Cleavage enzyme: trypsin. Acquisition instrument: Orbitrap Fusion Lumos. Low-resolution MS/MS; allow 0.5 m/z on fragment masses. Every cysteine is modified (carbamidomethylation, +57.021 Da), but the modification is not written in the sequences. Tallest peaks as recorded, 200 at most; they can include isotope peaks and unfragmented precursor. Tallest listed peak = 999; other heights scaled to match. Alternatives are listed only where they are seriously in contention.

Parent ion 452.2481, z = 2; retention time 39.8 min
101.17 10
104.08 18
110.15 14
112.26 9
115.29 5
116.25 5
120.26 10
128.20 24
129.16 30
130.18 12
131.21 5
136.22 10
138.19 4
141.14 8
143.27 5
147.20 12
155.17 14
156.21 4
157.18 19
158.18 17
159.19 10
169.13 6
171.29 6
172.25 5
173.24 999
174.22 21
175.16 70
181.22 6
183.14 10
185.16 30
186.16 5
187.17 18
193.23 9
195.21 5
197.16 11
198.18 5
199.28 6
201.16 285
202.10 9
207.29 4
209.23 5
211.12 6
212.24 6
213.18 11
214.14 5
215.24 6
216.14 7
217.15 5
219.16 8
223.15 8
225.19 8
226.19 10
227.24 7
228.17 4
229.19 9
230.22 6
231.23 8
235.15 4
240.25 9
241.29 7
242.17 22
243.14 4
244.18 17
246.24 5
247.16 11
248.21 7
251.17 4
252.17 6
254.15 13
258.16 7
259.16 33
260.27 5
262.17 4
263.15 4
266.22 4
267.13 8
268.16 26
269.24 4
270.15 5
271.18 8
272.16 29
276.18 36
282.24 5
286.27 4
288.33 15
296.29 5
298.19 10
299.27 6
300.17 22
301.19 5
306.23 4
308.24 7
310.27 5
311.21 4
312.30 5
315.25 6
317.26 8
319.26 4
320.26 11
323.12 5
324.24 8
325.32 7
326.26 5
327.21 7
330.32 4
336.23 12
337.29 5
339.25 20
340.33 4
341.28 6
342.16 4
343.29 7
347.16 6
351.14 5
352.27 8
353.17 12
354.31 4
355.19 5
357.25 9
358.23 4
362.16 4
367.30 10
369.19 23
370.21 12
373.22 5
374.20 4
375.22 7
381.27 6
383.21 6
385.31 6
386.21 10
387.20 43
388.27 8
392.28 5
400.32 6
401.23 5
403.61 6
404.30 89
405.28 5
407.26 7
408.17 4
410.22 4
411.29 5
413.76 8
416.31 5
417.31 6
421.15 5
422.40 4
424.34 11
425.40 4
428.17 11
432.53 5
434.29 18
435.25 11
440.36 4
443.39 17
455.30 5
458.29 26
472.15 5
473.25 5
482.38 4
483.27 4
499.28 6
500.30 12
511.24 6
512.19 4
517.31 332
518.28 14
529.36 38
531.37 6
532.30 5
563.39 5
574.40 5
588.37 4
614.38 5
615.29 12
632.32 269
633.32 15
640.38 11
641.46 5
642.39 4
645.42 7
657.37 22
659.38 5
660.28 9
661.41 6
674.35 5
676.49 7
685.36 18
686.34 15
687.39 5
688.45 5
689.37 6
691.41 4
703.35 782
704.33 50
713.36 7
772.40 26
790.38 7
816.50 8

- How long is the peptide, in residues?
  8 residues in total.

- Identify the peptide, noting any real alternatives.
  SLADIQTR
ID confidence: secure

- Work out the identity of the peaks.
    173.24 a2
  175.16 y1
  201.16 b2
  272.16 b3
  276.18 y2
  369.19 b4-H2O
  404.30 y3
  405.28 y3 iso1
  517.31 y4
  518.28 y4 iso1
  632.32 y5
  633.32 y5 iso1
  703.35 y6
  704.33 y6 iso1

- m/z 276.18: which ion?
  You are looking at y2 at m/z 276.18, which corresponds to the last 2 residues (TR), charge 1+.

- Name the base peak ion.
  The identity of the m/z 173.24 peak is a2: the first 2 residues (SL), charge 1+, minus CO.